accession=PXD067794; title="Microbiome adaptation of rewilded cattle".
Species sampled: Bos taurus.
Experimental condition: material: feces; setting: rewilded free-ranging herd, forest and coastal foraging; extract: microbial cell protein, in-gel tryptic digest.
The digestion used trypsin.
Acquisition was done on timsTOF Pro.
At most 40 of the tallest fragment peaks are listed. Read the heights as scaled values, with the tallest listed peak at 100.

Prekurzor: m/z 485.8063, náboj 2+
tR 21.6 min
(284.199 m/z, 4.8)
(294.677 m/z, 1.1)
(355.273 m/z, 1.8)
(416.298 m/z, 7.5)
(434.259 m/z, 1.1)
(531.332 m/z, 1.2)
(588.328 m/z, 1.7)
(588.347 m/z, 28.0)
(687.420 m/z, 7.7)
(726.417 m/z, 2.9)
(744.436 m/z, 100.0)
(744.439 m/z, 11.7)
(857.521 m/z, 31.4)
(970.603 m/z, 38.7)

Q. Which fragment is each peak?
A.
y3 416.30
y4 531.33
y5 588.35
y5 2+ 294.68
y6 687.42
y7 744.44
y8 857.52
b3 284.20
p 970.60

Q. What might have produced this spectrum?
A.
#1 IIGVGDKIR, probability 0.99

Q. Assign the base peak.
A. The identity of the m/z 744.436 peak is y7: the last 7 residues (GVGDKIR), charge 1+.

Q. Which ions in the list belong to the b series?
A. b3.